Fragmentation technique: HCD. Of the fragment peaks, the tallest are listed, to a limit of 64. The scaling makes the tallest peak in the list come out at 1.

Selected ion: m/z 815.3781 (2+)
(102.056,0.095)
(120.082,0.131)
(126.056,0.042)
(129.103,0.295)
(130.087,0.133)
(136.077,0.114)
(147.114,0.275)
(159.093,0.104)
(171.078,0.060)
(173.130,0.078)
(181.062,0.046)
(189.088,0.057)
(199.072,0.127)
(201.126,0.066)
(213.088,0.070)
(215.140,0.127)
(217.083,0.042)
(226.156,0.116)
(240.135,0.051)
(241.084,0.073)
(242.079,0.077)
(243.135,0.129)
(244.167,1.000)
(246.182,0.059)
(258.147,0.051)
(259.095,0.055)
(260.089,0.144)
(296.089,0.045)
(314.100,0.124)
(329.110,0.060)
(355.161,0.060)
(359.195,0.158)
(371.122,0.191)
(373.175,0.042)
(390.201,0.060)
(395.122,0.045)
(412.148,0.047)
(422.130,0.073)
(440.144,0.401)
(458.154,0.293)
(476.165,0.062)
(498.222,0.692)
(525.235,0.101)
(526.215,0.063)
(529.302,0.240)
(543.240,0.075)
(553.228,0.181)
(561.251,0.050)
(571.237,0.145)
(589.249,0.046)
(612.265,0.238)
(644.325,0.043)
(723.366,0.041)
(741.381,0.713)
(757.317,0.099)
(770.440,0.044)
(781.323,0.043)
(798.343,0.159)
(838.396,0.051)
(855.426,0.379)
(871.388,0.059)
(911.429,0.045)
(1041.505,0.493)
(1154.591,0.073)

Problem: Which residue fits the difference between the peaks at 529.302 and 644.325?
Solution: The gap comes to 115.023. The residue that fits is aspartate (D), residue mass 115.027.

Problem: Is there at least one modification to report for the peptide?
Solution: Negative.

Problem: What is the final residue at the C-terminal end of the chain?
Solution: That is lysine (K).

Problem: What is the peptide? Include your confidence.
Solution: ESDGSIWNPDGIDPK
Match probability: 0.99

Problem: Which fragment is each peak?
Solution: 147.11 is y1+, 244.17 is y2+, 359.20 is y3+, 529.30 is y5+, 644.33 is y6+, 741.38 is y7+, 855.43 is y8+, 1041.51 is y9+, 1154.59 is y10+, 217.08 is b2+, 476.17 is b5+, 589.25 is b6+, 129.10 is y1-H2O+, 130.09 is y1-NH3+, 226.16 is y2-H2O+, 723.37 is y7-H2O+, 838.40 is y8-NH3+, 199.07 is b2-H2O+, 314.10 is b3-H2O+, 371.12 is b4-H2O+, 458.15 is b5-H2O+, 571.24 is b6-H2O+, 757.32 is b7-H2O+, 102.06 is a1+, 189.09 is a2+, 561.25 is a6+, 173.13 is int SI-CO, 201.13 is int SI, 213.09 is int PD, 240.14 is int GSI-H2O, 242.08 is int SDG-H2O, 258.15 is int GSI, 260.09 is int SDG, 373.18 is int DGSI, 498.22 is int PDGID, 159.09 is imm. W

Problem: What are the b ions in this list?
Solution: b2, b5 and b6.

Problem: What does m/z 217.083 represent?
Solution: Assignment for m/z 217.083: b2+, i.e. the first 2 residues (ES), charge 1+.